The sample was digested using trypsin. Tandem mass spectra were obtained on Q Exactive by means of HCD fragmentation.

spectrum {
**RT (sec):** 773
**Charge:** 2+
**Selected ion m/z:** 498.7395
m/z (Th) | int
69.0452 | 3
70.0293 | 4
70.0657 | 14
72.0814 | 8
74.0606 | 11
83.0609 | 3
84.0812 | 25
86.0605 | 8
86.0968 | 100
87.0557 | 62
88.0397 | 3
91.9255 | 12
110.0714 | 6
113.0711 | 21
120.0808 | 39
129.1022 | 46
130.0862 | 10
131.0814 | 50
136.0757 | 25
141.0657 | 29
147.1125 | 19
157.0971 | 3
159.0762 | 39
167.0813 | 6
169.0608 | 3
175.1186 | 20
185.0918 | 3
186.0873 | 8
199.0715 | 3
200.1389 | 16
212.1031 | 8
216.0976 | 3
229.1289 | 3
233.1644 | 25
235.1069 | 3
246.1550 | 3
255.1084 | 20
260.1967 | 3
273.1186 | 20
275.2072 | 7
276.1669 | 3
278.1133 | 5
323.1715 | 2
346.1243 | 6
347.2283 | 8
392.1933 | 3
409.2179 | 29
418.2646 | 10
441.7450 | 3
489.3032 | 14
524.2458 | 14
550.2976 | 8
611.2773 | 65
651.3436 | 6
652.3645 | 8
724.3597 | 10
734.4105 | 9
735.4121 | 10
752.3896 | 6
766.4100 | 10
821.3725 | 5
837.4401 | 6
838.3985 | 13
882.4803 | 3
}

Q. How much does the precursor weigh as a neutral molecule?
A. 995.464 Da, which is the difference m/z − 1.00728 multiplied by 2.

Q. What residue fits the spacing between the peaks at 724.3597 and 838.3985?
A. The step is 114.0388; asparagine (N) has residue mass 114.0429 and matches it.

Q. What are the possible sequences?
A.
1) GTNISDYAR | confident, 99%

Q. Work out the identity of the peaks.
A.
74.0606 T immonium
86.0968 L/I immonium
87.0557 N immonium
88.0397 D immonium
131.0814 a2
136.0757 Y immonium
141.0657 b2-H2O
159.0762 b2
175.1186 y1
216.0976 internal TN
229.1289 y2-NH3
235.1069 internal YA
246.1550 y2
255.1084 b3-H2O
273.1186 b3
392.1933 y3-NH3
409.2179 y3
524.2458 y4
611.2773 y5
724.3597 y6
821.3725 y7-NH3
838.3985 y7
Probably co-isolated: ASANYAASLK, 2+, precursor 498.26. Ions: y1 147.1125, y2 260.1967, y3 347.2283, y4 418.2646, y5 489.3032, y6 652.3645, y7 766.4100, y8 837.4401